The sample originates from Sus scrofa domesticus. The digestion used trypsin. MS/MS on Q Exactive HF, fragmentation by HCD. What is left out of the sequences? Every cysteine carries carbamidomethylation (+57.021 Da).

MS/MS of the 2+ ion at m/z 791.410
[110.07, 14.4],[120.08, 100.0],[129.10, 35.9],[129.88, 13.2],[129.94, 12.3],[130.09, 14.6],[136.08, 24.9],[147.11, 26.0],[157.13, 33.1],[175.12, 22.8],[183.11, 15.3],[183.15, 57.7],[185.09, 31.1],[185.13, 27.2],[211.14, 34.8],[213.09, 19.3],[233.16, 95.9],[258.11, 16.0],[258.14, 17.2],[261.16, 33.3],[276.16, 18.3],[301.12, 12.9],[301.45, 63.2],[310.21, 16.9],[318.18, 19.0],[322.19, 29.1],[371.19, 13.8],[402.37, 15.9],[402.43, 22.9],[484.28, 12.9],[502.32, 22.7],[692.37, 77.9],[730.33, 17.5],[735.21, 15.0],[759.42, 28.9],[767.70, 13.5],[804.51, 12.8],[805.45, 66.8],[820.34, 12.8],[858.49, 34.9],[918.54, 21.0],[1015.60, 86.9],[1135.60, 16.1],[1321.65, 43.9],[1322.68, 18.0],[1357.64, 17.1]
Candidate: IFGENYVQELLEK - 0.99
Modified residues: none | Formula: C73H112N16O23 | Intensity explained: 41% | Bond coverage: 8 of 12 | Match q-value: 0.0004 | Neutral mass: 1580.805 Da | Stretches of unproven order: I1-F2, N5-Y6, Q8-E9
Fragment annotation: y1 at 147.11, y2 at 276.16, y4 at 502.32, y6 at 759.42, y7 at 858.49, y9 at 1135.60, y11 at 1321.65, b2 at 261.16, b3 at 318.18, y1-H2O at 129.10, y1-NH3 at 130.09, y2-H2O at 258.14, a2 at 233.16, internal-QEL at 371.19, internal-QELL at 484.28, imm(F) at 120.08, imm(Y) at 136.08